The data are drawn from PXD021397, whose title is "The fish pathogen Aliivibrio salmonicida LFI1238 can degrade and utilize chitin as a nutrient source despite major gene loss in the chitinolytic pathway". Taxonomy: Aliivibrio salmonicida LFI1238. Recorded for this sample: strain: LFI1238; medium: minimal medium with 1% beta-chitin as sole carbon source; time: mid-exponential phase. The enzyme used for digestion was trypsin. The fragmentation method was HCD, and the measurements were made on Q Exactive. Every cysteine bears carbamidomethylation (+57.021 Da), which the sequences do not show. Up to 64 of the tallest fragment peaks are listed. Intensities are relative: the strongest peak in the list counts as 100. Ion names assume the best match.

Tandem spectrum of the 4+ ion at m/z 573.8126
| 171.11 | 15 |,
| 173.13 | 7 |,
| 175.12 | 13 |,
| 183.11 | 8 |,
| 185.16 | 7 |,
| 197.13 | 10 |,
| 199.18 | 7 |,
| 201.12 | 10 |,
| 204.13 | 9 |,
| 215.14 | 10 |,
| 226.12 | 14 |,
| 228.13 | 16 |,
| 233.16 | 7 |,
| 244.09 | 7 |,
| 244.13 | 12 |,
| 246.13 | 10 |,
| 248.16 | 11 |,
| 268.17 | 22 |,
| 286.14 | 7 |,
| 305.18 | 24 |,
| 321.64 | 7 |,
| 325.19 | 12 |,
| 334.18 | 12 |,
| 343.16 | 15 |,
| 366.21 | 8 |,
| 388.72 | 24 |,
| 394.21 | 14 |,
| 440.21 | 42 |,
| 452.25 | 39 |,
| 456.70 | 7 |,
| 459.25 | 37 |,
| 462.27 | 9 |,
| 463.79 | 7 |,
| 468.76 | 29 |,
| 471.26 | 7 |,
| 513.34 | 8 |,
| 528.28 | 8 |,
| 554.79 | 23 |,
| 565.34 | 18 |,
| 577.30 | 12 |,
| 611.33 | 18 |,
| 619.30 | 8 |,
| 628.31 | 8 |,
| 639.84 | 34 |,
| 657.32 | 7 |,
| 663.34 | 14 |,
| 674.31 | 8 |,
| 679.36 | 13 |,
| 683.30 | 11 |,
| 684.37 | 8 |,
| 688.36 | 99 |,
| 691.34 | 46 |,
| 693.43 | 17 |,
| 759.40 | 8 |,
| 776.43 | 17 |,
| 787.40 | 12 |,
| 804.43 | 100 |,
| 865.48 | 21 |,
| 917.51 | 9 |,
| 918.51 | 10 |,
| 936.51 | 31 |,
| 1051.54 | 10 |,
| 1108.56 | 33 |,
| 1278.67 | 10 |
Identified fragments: b7 at 804.43; y14(2+) at 688.36; b6 at 691.34; internal PGLGD at 440.21; y4 at 452.25; y14(3+) at 459.25; y13(2+) at 639.84; y11 at 1108.56; y9 at 936.51; y9(2+) at 468.76; y3 at 305.18; y11(2+) at 554.79; internal IPG at 268.17; y8 at 865.48; y12(2+) at 611.33; y5 at 565.34; a7 at 776.43; y6 at 693.43; b2 at 228.13; b3 at 343.16; internal GL at 171.11; a6 at 663.34; y14-18(2+) at 679.36; b7-17 at 787.40; internal DK at 244.13; internal GYI at 334.18; internal PGLG at 325.19; y2 at 248.16; y10 at 1051.54; y13 at 1278.67; y9-18 at 918.51; b8 at 917.51; internal KGYI at 462.27; b5 at 528.28; b6-17 at 674.31; internal LGD at 286.14; b4 at 471.26; internal GDA at 244.09
Suggested sequence: LNDKGYIIPGLGDAGDKIFGTK (99%)
Chemical formula: C104H166N26O32; Theoretical neutral mass: 2291.2161 Da; Precursor error: +2.2 ppm; Intensity explained: 78%; Backbone bonds with an ion: 18 of 21; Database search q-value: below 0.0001; Protein: Uracil phosphoribosyltransferase (upp, B6EJU2); Organism: Aliivibrio salmonicida